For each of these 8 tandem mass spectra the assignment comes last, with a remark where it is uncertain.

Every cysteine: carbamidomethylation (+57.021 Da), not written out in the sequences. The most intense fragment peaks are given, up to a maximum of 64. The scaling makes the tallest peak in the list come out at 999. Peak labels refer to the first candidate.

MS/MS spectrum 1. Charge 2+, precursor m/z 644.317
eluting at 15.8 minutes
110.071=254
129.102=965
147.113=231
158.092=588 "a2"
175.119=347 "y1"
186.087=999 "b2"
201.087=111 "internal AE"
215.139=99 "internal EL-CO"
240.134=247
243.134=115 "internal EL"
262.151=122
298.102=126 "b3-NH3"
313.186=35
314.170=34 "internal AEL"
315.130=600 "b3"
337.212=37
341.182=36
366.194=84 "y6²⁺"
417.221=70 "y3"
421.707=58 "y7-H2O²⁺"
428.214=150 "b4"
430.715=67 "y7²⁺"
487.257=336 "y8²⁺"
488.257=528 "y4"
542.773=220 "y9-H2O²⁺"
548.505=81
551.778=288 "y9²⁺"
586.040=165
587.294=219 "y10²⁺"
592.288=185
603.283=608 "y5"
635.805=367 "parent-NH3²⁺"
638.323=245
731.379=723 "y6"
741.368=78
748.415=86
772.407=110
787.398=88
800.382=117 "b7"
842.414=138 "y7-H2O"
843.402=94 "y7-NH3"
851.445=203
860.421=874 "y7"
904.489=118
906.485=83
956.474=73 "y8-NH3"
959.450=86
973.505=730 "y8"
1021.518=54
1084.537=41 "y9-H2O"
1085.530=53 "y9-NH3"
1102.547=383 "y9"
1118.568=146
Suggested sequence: NAELEKDAQNR
Probability: 99%

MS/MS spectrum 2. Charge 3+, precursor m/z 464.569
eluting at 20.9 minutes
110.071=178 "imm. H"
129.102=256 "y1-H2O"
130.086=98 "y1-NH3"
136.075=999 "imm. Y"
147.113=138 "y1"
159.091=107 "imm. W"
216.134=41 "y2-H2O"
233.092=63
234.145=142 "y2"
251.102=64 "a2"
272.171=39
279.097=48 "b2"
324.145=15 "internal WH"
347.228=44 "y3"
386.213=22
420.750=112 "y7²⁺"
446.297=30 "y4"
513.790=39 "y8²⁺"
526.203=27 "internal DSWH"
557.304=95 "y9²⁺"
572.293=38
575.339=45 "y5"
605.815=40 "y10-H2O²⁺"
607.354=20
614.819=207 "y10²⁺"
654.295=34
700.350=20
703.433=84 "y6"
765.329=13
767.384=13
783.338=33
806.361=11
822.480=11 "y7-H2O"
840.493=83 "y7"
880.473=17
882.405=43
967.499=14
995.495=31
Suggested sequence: YDSWHKEVLSK
Probability: 99%

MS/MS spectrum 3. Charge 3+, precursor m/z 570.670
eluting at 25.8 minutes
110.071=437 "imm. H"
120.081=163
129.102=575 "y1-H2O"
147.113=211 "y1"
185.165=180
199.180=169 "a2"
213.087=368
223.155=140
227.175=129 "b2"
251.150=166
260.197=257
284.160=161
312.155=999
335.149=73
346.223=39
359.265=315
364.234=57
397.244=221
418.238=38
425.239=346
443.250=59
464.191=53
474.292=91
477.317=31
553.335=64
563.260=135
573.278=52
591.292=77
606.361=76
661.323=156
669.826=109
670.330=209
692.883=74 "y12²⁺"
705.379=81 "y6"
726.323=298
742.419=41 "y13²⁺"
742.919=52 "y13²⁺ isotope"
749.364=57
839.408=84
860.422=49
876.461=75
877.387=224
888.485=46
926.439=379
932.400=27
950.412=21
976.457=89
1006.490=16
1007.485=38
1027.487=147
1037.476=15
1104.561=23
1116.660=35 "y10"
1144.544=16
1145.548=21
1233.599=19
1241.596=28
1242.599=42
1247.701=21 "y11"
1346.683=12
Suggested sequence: LLVHMGLLKSEDKVK
Probability: 90%

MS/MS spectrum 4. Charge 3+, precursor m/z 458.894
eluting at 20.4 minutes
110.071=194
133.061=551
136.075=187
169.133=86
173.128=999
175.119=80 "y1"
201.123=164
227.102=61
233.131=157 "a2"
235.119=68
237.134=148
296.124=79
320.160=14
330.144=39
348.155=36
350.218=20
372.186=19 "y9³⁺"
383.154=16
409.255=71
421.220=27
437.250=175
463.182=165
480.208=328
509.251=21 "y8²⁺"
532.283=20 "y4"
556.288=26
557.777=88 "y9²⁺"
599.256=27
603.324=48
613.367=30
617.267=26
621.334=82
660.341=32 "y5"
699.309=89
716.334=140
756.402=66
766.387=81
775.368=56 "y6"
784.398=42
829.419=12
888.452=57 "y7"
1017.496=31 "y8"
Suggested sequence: M(ox)LPEIDQNKDR
Probability: 90%

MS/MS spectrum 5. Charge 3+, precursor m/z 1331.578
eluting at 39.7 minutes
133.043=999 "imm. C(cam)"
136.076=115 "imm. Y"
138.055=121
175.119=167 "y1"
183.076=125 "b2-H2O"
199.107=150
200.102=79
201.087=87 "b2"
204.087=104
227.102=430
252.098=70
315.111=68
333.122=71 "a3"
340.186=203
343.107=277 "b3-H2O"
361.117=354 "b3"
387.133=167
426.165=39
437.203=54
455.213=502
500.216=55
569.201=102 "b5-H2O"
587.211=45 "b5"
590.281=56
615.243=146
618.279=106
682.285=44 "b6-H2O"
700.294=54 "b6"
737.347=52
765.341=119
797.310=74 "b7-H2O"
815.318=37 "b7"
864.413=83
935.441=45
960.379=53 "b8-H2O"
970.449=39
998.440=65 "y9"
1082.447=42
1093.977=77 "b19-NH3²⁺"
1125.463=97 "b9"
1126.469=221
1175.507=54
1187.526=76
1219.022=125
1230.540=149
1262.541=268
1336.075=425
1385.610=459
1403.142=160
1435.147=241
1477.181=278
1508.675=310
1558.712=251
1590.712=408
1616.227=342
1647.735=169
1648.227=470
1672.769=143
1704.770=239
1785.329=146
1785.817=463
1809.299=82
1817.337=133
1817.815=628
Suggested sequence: EACPELDYFVVFSSVSCGRGNAGQSNYGFANSAM(ox)ER
Probability: 60%

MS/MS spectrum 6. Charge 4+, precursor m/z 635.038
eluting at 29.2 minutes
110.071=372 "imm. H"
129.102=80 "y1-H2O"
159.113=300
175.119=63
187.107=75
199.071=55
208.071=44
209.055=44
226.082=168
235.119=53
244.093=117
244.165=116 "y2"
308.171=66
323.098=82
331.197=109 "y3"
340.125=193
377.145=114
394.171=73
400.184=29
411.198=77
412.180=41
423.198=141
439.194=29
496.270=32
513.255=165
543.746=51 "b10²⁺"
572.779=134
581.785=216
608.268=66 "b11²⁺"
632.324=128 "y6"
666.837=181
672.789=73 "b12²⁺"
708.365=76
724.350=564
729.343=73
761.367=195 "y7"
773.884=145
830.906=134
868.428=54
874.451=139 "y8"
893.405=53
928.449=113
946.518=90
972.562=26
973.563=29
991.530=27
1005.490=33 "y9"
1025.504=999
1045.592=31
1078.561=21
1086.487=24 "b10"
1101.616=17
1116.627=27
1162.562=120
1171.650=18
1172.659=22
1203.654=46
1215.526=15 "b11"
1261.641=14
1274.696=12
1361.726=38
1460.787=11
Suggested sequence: SKDHFGLEGDEESTMLEDSVSPK
Probability: 90%

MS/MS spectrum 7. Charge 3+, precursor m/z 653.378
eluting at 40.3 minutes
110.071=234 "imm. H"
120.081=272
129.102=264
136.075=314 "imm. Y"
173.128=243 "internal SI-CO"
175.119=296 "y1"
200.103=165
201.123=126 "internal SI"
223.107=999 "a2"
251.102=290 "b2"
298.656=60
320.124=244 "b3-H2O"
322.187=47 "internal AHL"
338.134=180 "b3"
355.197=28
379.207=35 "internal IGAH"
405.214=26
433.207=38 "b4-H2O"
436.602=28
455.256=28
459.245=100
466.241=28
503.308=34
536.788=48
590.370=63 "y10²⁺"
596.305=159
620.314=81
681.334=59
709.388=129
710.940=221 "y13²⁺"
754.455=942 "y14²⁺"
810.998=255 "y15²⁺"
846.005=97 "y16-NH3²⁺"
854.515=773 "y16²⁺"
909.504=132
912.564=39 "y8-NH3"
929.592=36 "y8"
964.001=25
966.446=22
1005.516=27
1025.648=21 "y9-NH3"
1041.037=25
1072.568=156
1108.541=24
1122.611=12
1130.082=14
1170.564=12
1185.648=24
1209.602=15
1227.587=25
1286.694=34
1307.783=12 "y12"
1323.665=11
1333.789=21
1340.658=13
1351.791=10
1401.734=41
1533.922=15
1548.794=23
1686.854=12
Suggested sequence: SYSISIGAHLLTLLSARR
Probability: 90%

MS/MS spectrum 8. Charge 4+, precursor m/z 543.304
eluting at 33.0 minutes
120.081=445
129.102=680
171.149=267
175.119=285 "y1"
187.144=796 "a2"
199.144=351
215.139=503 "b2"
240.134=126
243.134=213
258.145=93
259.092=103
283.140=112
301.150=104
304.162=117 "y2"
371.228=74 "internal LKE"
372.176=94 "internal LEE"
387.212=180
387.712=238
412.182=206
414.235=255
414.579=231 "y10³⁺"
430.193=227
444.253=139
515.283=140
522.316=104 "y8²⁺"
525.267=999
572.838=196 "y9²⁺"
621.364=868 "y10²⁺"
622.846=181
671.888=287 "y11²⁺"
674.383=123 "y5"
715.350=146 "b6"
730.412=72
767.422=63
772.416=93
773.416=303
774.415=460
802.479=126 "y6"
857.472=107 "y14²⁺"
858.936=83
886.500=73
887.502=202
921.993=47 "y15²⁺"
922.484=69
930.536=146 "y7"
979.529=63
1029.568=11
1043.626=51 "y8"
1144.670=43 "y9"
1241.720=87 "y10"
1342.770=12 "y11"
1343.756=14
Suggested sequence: TILEEEITPTIQKLKEER
Probability: 99%

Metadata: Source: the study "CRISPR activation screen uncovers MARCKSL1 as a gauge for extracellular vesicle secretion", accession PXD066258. Biological source: Homo sapiens. The digesting enzyme was trypsin. Precursors were fragmented using HCD.